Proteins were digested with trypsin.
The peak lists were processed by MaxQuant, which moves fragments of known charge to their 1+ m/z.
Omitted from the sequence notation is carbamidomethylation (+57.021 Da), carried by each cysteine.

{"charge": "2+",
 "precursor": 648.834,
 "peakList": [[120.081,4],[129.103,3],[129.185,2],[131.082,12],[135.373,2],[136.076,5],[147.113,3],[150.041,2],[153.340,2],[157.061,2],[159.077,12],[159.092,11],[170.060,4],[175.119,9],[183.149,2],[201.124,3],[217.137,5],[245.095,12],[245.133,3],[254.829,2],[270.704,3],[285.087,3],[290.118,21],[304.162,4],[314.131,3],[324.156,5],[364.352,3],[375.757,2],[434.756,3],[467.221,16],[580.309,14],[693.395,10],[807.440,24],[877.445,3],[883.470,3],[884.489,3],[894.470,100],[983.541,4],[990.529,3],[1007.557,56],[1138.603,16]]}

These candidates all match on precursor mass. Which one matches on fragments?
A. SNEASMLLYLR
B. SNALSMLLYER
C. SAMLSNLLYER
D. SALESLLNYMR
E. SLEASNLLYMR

Choice C, SAMLSNLLYER. Matched b and y ions: 1 for A, 5 for B, 11 for C, 3 for D and 2 for E.

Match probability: 99%
Fragment ions: 131.082 a2, 136.076 imm Y, 159.077 b2, 175.119 y1, 201.124 internal-LS, 217.137 internal-ML-CO, 245.133 internal-ML, 290.118 b3, 304.162 y2, 467.221 y3, 580.309 y4, 693.395 y5, 807.440 y6, 877.445 y7-NH3, 894.470 y7, 990.529 y8-NH3, 1007.557 y8, 1138.603 y9